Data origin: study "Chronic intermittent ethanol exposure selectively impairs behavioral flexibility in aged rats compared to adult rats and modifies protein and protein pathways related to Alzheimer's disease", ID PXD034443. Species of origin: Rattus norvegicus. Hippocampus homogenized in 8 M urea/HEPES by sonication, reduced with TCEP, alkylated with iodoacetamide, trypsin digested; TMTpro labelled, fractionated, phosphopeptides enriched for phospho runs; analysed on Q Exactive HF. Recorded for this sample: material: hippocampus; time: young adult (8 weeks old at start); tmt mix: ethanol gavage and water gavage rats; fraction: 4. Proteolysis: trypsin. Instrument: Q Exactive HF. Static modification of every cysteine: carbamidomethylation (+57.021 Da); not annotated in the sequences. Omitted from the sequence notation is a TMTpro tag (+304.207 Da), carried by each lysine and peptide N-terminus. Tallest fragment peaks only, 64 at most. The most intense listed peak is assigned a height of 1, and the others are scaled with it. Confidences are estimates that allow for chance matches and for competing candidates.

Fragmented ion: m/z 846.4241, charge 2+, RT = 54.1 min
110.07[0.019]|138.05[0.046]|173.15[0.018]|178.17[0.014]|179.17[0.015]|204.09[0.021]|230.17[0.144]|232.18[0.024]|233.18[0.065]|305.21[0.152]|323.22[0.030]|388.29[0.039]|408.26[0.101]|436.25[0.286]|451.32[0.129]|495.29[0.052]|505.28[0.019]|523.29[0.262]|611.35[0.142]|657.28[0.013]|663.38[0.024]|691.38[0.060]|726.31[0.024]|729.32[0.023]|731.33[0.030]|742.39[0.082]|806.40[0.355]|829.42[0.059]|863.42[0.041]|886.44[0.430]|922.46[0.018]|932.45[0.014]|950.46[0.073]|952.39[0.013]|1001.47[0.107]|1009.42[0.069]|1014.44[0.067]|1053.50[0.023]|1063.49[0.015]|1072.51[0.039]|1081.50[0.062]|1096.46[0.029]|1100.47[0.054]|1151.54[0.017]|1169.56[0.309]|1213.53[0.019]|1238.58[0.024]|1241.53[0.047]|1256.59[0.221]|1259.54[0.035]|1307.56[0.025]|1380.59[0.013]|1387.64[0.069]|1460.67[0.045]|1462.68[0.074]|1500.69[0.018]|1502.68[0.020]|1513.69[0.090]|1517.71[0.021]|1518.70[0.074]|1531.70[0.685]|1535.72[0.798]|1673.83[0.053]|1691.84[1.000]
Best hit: MSPADGSMCK, very strong, 99%
Bond coverage: 9 of 9 | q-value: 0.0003 | Residues whose order the peaks leave open: none
Explained peaks: cleaved tag (305.21), a1 (408.26), b1 (436.25), y1 (451.32), a2 (495.29), b2-H2O (505.28), b2 (523.29), y2 (611.35), a4 (663.38), b4 (691.38), y3 (742.39), b5 (806.40), y4 (829.42), b6 (863.42), y5 (886.44), a7 (922.46), b7-H2O (932.45), b7 (950.46), y6 (1001.47), a8 (1053.50), b8-H2O (1063.49), y7 (1072.51), b8 (1081.50), y8-H2O (1151.54), y8 (1169.56), a9 (1213.53), y9-H2O (1238.58), b9 (1241.53), y9 (1256.59), parent (1691.84)